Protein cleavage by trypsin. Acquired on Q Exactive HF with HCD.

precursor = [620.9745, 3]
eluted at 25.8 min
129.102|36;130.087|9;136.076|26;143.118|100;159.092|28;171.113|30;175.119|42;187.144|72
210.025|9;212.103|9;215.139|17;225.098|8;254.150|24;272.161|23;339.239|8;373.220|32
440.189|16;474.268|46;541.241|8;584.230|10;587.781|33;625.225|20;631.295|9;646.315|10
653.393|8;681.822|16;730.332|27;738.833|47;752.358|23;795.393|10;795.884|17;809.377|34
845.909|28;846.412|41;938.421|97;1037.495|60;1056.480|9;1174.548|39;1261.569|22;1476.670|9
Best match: GITINTSHVEYD(cam)TPTR
ID confidence: fairly confident, 85%
Competing matches: anything else (doubtful, 15%)
Error: +0.2 ppm; Matched intensity: 82%; Bond coverage: 13 of 15; Order taken from the database: G1-I2, P14-T15
Identified fragments:
* 175.119 = y(1) +R
* 373.220 = y(3) +PT
* 474.268 = y(4) +T
* 646.315 = y(5) +D(cam)
* 809.377 = y(6) +Y
* 938.421 = y(7) +E
* 1037.495 = y(8) +V
* 1174.548 = y(9) +H
* 587.781 = y(9)^2
* 1261.569 = y(10) +S
* 631.295 = y(10)^2
* 681.822 = y(11)^2 +T
* 1476.670 = y(12) +N
* 738.833 = y(12)^2
* 845.909 = y(14)^2 +TI
* 171.113 = b(2) +GI
* 272.161 = b(3) +T
* 730.332 = y(12)-17^2
* 254.150 = b(3)-18
* 143.118 = a(2)
* 187.144 = int. IT-28
* 215.139 = int. IT
* 225.098 = int. SH
* 440.189 = int. NTSH
* 136.076 = imm Y
* 846.412 = y(14)^2 isotope